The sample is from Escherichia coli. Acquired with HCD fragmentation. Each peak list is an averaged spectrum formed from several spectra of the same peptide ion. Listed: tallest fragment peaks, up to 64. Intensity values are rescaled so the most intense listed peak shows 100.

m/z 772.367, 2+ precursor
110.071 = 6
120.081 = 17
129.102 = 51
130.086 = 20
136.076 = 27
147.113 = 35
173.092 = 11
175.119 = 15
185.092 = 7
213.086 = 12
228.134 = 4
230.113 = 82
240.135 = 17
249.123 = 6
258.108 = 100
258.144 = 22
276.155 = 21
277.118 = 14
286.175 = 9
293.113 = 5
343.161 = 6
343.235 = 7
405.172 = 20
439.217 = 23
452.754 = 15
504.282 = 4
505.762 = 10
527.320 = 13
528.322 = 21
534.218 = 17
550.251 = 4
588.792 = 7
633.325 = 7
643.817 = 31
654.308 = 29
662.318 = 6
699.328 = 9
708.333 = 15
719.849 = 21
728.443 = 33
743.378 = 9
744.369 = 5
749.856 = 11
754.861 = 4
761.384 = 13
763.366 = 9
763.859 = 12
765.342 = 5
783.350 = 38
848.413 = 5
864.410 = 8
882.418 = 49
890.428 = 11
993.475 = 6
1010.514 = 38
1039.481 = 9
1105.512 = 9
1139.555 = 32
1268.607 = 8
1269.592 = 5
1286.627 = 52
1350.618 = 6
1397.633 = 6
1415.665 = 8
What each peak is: 258.108 is b2 | 230.113 is a2 | 1286.627 is y10 | 129.102 is y1-H2O | 882.418 is y7 | 1010.514 is y8 | 783.350 is y6 | 147.113 is y1 | 1139.555 is y9 | 643.817 is y10++ | 654.308 is y5 | 136.076 is imm. Y | 439.217 is y3 | 258.144 is y2-H2O | 276.155 is y2 | 130.086 is y1-NH3 | 405.172 is b3 | 534.218 is b4 | 120.081 is imm. F | 708.333 is y11++ | 277.118 is internal-EF | 761.384 is b6 | 763.859 is parent-NH3++ | 890.428 is b7 | 505.762 is y8++ | 763.366 is parent-H2O++ | 1105.512 is b9 | 743.378 is b6-H2O | 1415.665 is y11 | 864.410 is y7-H2O | 662.318 is b5 | 1397.633 is b11 | 249.123 is internal-EF-CO | 744.369 is b6-H2O isotope | 1269.592 is y10-NH3 | 765.342 is y6-H2O | 293.113 is internal-YE | 550.251 is y4-NH3 | 504.282 is internal-FEKV
Top hit: (+57.02)-AEFEKVESQYEK
How sure: high
Not ruled out: -
Mods: carbamidomethylation on the N-terminus
From protein: Uncharacterized protein YahO (yahO, P75694)
Order taken from the database: S8-Q9